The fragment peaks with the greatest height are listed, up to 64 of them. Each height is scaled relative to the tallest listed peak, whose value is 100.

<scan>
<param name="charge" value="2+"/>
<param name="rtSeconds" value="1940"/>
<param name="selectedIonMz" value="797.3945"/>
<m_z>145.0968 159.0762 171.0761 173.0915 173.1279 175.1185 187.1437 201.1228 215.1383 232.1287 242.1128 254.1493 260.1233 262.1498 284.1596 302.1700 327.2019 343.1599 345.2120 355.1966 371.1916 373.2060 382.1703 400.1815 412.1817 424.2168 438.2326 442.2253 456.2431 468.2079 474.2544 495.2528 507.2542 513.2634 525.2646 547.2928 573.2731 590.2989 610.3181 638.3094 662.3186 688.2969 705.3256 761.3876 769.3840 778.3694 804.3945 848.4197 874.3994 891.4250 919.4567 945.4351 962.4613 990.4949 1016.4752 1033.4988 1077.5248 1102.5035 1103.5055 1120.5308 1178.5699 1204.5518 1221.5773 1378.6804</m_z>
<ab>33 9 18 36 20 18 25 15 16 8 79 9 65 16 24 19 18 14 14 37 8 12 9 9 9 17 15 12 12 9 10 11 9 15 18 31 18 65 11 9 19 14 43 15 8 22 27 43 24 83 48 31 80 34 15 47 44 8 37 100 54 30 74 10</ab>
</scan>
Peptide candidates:
#1 TASLTSAASVDGN[Deamidated]RSR	65%
#2 TASLTSAASVDGNR[Deamidated]SR	30%
These differ only in where the modification sits.
Measured neutral mass: 1592.774 Da
Explained peaks (first sequence):
  145.0968 a2
  159.0762 int. AS
  173.0915 b2
  173.1279 int. SL-CO
  175.1185 y1
  187.1437 int. LT-CO
  201.1228 int. SL
  215.1383 int. LT
  232.1287 a3
  242.1128 b3-H2O
  260.1233 b3
  262.1498 y2
  284.1596 int. SLT-H2O
  302.1700 int. SLT
  345.2120 a4
  355.1966 b4-H2O
  373.2060 b4
  456.2431 b5-H2O
  474.2544 b5
  573.2731 y5-NH3
  590.2989 y5
  688.2969 y6-NH3
  705.3256 y6
  804.3945 y7
  874.3994 y8-NH3
  891.4250 y8
  945.4351 y9-NH3
  962.4613 y9
  1016.4752 y10-NH3
  1033.4988 y10
  1103.5055 y11-NH3
  1120.5308 y11
  1204.5518 y12-NH3
  1221.5773 y12

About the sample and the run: The sample was prepared from Homo sapiens. The protease here was trypsin. Peptide fragmentation: HCD.